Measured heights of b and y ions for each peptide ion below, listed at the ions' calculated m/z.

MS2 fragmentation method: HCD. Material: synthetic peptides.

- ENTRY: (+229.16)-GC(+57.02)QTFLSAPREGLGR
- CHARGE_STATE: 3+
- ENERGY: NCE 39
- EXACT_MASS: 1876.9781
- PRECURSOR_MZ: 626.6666
# m/z,Intensity [%],Annotation
175.119,95,y1
232.140,10,y2
287.192,20,b1
392.725,40,y7 2+
402.246,70,y4
428.243,15,y8 2+
447.222,35,b2
471.759,15,y9 2+
528.301,10,y10 2+
531.289,30,y5
575.281,60,b3
601.836,15,y11 2+
652.359,15,y12 2+
674.356,10,b10 2+
676.329,100,b4
716.389,15,y13 2+
738.877,10,b11 2+
784.442,10,y7
796.404,20,y14 2+
823.397,70,b5
852.440,35,b14 2+
936.481,15,b6
942.512,5,y9
1023.513,10,b7
1094.550,5,b8

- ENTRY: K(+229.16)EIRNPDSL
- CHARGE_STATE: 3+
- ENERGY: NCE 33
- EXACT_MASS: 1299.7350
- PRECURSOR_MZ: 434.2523
# m/z,Intensity [%],Annotation
132.102,22,y1
219.134,16,y2
378.750,14,b4 2+
435.772,52,b5 2+
484.298,3,b6 2+
487.308,28,b2
541.811,100,b7 2+
585.327,28,b8 2+
600.392,2,b3
701.358,2,y6

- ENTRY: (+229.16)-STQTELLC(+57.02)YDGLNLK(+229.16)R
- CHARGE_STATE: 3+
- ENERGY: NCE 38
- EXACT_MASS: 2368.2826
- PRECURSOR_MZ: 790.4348
# m/z,Intensity [%],Annotation
175.119,21,y1
317.202,14,b1
380.256,3,y4 2+
418.250,9,b2
436.798,2,y5 2+
465.308,100,y6 2+
522.822,2,y7 2+
532.377,2,y2
546.308,18,b3
604.353,2,y8 2+
645.461,2,y3
647.356,10,b4
684.369,3,y9 2+
740.911,5,y10 2+
776.399,43,b5
797.453,4,y11 2+
861.974,2,y12 2+
889.483,21,b6
929.609,15,y6
976.527,3,y14 2+
1002.567,9,b7
1027.051,3,y15 2+
1044.636,5,y7
1098.093,6,b15 2+
1162.598,3,b8
1207.700,4,y8
1367.730,4,y9
1440.688,4,b10
1480.814,2,y10